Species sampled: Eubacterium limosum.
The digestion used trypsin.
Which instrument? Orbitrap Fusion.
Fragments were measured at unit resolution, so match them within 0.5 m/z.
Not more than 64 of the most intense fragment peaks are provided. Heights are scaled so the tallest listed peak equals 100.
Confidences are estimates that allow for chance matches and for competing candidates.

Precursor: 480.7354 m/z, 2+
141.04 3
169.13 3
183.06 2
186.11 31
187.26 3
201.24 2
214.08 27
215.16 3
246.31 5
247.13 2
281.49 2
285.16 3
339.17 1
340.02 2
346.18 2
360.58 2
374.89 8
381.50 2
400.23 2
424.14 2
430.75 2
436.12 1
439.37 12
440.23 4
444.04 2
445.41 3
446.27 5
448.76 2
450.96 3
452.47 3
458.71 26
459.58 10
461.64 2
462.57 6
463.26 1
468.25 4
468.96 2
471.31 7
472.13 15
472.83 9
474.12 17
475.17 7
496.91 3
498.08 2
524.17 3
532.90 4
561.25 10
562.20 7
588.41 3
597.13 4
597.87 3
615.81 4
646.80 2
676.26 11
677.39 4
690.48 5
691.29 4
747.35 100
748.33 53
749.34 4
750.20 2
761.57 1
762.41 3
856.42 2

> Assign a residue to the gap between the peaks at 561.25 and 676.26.
The spacing comes out at 115.01. That corresponds to aspartate (D), residue mass 115.03.

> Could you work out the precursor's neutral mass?
In daltons, 959.456, from (m/z − 1.00728) × 2.

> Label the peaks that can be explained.
| m/z | ion |
|---|---|
| 747.35 | y7 |
| 748.33 | y7 M+1 |
| 186.11 | a2 |
| 214.08 | b2 |
| 676.26 | y6 |
| 561.25 | y5 |
| 471.31 | b5 |
| 677.39 | y6 M+1 |
| 285.16 | b3 |

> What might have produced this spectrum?
NVADADVEK
ID confidence: 0.99
Close rivals: none

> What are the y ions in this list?
y5, y6 and y7.